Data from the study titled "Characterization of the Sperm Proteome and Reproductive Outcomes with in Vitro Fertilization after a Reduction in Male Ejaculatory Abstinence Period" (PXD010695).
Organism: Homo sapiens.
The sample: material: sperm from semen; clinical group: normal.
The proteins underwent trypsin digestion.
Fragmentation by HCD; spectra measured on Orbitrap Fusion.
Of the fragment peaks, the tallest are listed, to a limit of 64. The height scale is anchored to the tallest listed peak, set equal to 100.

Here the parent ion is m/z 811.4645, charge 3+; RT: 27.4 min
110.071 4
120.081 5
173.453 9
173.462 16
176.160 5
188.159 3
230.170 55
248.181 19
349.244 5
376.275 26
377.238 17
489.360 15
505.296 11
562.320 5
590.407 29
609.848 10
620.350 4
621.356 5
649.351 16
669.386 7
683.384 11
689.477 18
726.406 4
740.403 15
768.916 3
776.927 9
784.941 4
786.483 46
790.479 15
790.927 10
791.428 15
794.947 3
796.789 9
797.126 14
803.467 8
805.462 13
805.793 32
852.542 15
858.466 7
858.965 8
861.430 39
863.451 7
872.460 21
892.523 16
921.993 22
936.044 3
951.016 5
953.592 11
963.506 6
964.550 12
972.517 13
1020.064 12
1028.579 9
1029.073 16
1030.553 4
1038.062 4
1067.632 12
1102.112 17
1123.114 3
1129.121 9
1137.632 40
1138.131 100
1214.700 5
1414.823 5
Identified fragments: 376.275 y1+ | 489.360 y2+ | 590.407 y3+ | 689.477 y4+ | 852.542 y5+ | 953.592 y6+ | 1067.632 y7+ | 1214.700 y8+ | 786.483 y9++ | 892.523 y11++ | 936.044 y12++ | 964.550 y13++ | 1028.579 y14++ | 377.238 b1+ | 505.296 b2+ | 562.320 b3+ | 649.351 b4+ | 861.430 b6+ | 609.848 b7++ | 683.384 b8++ | 740.403 b9++ | 790.927 b10++ | 872.460 b11++ | 921.993 b12++ | 972.517 b13++ | 863.451 b11-H2O++ | 963.506 b13-H2O++ | 1020.064 b14-H2O++ | 349.244 a1+ | 621.356 a4+ | 805.462 precursor-H2O+++ | 805.793 precursor-NH3+++ | 120.081 immonium F | 230.170 intact tag | 791.428 b10++ 13C | 1029.073 y14++ 13C
Candidate peptides:
1) [+229.1629]-FQGSPDK[+229.1629]FNTYVTLK[+229.1629] (0.99)
PTMs: a TMT 6/10/11-plex tag on the N-terminus, a TMT 6/10/11-plex tag on K7 and a TMT 6/10/11-plex tag on K15
Elemental formula: C105[13C]12H181N22[15N]3O30
Precursor error: -0.1 ppm
Backbone bonds with an ion: 13 of 14
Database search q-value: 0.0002
Protein: Protein unc-13 homolog B (UNC13B, O14795)
Position in protein: 13-27
Taxon: Homo sapiens
Neutral mass: 2431.372 Da